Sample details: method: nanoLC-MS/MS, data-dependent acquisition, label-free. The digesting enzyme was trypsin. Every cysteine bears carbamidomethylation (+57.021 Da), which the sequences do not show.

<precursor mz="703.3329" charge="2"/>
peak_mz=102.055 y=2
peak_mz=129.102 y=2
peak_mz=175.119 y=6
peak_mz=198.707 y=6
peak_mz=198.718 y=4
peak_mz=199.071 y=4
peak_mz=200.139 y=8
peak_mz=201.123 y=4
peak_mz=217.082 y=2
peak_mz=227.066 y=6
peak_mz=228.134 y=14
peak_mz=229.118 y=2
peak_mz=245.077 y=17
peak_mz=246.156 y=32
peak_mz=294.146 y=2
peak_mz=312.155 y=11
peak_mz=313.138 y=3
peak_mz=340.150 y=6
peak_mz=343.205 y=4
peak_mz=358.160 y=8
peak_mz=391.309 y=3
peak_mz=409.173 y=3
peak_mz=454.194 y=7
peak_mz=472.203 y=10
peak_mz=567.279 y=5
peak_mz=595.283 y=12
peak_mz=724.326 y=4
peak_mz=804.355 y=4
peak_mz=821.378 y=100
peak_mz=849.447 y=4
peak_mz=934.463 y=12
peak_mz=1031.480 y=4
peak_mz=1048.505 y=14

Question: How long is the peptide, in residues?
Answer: 12 amino acid residues.

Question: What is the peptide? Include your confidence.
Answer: EDINLPESFDAR
How sure: high
Other candidates: -

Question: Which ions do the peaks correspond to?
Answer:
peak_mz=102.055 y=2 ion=a1
peak_mz=129.102 y=2 ion=unknown
peak_mz=175.119 y=6 ion=y1
peak_mz=198.707 y=6 ion=unknown
peak_mz=198.718 y=4 ion=unknown
peak_mz=199.071 y=4 ion=unknown
peak_mz=200.139 y=8 ion=int IN-CO
peak_mz=201.123 y=4 ion=int DI-CO
peak_mz=217.082 y=2 ion=a2
peak_mz=227.066 y=6 ion=b2-H2O
peak_mz=228.134 y=14 ion=int IN
peak_mz=229.118 y=2 ion=int DI
peak_mz=245.077 y=17 ion=b2
peak_mz=246.156 y=32 ion=y2
peak_mz=294.146 y=2 ion=unknown
peak_mz=312.155 y=11 ion=unknown
peak_mz=313.138 y=3 ion=unknown
peak_mz=340.150 y=6 ion=b3-H2O
peak_mz=343.205 y=4 ion=unknown
peak_mz=358.160 y=8 ion=b3
peak_mz=391.309 y=3 ion=unknown
peak_mz=409.173 y=3 ion=unknown
peak_mz=454.194 y=7 ion=b4-H2O
peak_mz=472.203 y=10 ion=b4
peak_mz=567.279 y=5 ion=b5-H2O
peak_mz=595.283 y=12 ion=y5
peak_mz=724.326 y=4 ion=y6
peak_mz=804.355 y=4 ion=y7-NH3
peak_mz=821.378 y=100 ion=y7
peak_mz=849.447 y=4 ion=unknown
peak_mz=934.463 y=12 ion=y8
peak_mz=1031.480 y=4 ion=y9-NH3
peak_mz=1048.505 y=14 ion=y9